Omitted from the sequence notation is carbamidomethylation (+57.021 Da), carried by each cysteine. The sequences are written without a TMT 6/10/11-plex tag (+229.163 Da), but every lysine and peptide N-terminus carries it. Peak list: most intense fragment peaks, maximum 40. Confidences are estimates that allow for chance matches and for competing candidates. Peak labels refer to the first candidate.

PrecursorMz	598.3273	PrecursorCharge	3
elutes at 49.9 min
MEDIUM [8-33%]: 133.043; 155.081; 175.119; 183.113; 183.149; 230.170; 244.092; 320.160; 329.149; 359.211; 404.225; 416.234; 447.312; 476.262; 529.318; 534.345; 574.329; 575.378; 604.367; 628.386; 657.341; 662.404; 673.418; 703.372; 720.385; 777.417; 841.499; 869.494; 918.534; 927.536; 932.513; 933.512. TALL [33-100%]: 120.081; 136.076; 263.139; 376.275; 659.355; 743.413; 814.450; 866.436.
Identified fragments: 263.139 = y2+ | 476.262 = y4+ | 720.385 = y6+ | 659.355 = y13++ | 814.450 = b14++ | 703.372 = y6-NH3+ | 244.092 = int(GAD) | 120.081 = Imm-F | 230.170 = tag ion
Potential peptides:
1. M(ox)VALGADAVMIGRPF (outside chance, 30%)
Measured neutral mass: 1791.960 Da

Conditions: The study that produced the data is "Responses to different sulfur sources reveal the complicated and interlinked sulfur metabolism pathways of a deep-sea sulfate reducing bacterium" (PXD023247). Sample species: Oceanidesulfovibrio marinus. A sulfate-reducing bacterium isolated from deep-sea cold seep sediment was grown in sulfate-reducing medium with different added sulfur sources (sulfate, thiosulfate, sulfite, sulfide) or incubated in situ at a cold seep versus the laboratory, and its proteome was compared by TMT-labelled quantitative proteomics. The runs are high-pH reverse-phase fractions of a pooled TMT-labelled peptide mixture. Recorded for this sample: run type: fraction series; strain: CS1; material: cells. The protease used was trypsin. Acquired on Q Exactive Plus with HCD.